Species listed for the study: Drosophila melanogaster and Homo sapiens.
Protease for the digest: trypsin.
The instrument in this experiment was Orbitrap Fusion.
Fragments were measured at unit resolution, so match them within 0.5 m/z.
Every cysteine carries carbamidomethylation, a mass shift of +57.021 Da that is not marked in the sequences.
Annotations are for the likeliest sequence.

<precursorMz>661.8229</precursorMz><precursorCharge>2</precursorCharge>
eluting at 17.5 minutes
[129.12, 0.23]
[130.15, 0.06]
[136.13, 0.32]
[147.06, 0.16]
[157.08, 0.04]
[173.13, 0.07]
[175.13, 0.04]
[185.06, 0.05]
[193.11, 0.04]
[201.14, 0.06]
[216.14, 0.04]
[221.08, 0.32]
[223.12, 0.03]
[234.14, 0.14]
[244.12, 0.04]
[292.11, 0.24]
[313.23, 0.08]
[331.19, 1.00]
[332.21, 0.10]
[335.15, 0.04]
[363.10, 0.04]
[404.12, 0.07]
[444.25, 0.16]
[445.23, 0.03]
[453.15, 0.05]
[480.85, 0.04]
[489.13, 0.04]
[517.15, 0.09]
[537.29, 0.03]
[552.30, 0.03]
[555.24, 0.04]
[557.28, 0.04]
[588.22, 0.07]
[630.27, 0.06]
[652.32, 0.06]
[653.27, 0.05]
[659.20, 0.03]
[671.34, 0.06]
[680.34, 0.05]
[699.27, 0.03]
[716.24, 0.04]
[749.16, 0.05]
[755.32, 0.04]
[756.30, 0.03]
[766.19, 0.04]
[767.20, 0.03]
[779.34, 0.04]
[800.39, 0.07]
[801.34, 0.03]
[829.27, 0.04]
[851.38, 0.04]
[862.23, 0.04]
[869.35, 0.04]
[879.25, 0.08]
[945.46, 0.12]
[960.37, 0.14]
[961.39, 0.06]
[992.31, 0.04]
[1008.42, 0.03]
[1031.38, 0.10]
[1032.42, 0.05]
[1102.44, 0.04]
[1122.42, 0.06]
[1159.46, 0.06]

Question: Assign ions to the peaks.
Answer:
mz,ion
147.06,y1
234.14,y2
331.19,y3
444.25,y4
557.28,y5
671.34,y6
800.39,y7
960.37,y8
1031.38,y9
1102.44,y10
221.08,b2
292.11,b3
363.10,b4
652.32,b6
766.19,b7
879.25,b8
992.31,b9
129.12,y1-H2O
216.14,y2-H2O
313.23,y3-H2O
749.16,b7-NH3
862.23,b8-NH3
193.11,a2
335.15,a4
445.23,y4 M+1
801.34,y7 M+1
961.39,y8 M+1
1032.42,y9 M+1

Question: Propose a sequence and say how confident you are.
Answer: YGAACENIIPSK (99%)

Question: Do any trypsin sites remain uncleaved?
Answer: None.